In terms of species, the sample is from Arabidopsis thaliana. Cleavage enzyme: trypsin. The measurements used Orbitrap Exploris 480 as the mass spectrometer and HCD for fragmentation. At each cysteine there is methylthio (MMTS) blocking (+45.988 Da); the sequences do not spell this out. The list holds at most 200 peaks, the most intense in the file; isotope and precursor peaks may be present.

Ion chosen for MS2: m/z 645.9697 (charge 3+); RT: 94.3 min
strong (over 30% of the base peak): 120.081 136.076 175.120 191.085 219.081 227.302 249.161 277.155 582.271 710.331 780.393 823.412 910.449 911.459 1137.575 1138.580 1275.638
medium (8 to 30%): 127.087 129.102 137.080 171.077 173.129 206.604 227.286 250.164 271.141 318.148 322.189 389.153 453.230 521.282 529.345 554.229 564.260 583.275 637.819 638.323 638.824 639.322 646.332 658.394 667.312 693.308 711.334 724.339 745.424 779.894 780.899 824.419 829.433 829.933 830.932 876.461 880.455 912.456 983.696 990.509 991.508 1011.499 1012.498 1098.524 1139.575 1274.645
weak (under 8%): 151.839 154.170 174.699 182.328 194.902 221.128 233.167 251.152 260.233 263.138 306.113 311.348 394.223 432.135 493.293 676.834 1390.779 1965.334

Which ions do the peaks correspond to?
175.120 = y1+ +R, 322.189 = y2+ +F, 453.230 = y3+ +M, 582.271 = y4+ +E, 710.331 = y5+ +Q, 823.412 = y6+ +I, 910.449 = y7+ +S, 1011.499 = y8+ +T, 1098.524 = y9+ +S, 219.081 = b2+ +M(ox)A, 306.113 = b3+ +S, 554.229 = b5+ +TF, 667.312 = b6+ +I, 724.339 = b7+ +G, 564.260 = y4-H2O+, 693.308 = y5-NH3+, 389.153 = b4-H2O+, 191.085 = a2+, 639.322 = a6+, 120.081 = imm(F), 583.275 = y4+ 13C, 711.334 = y5+ 13C, 824.419 = y6+ 13C, 911.459 = y7+ 13C, 912.456 = y7+ 13C2, 1012.498 = y8+ 13C

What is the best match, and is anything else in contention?
M(ox)ASTFIGNSTSIQEMFR (firm)

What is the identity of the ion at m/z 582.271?
It is y4+ at m/z 582.271: the last 4 residues (EMFR), charge 1+.

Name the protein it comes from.
Tubulin beta-4 chain (TUBB4, P24636), residues 363 to 379 (other genes whose proteins hold it: 11).